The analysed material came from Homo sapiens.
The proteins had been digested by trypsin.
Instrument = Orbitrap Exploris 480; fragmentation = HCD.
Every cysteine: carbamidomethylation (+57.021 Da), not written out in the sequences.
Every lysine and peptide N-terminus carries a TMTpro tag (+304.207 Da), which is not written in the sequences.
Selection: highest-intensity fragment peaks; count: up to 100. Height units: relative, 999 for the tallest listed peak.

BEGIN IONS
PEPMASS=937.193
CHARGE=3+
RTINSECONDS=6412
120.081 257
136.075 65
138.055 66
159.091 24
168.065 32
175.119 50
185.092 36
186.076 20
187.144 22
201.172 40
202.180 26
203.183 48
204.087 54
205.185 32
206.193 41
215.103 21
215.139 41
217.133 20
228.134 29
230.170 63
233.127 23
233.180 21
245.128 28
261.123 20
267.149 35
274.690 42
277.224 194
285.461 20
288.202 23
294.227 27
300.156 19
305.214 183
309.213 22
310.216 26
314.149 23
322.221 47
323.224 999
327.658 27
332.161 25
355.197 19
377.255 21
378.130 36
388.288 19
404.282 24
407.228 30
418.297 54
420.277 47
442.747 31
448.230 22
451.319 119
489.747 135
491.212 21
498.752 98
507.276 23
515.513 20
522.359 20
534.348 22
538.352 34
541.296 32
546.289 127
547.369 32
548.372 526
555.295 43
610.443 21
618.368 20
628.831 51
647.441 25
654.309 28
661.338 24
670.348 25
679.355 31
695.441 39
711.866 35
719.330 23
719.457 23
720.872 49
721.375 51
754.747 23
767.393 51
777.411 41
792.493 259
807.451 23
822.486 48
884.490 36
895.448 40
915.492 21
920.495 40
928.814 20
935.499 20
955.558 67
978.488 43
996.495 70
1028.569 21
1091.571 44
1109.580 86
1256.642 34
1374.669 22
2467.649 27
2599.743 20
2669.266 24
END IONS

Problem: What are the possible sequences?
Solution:
- SN[Deamidated]M[Oxidation]IQTIFTTIGLLYPFPK	fairly high

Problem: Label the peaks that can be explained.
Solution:
120.081 → immonium F
136.075 → immonium Y
274.690 → y2++
305.214 → cleaved tag
451.319 → y1
507.276 → b2
548.372 → y2
654.309 → b3
695.441 → y3
767.393 → b4
792.493 → y4
895.448 → b5
955.558 → y5
978.488 → b6-H2O
996.495 → b6
1091.571 → b7-H2O
1109.580 → b7
1256.642 → b8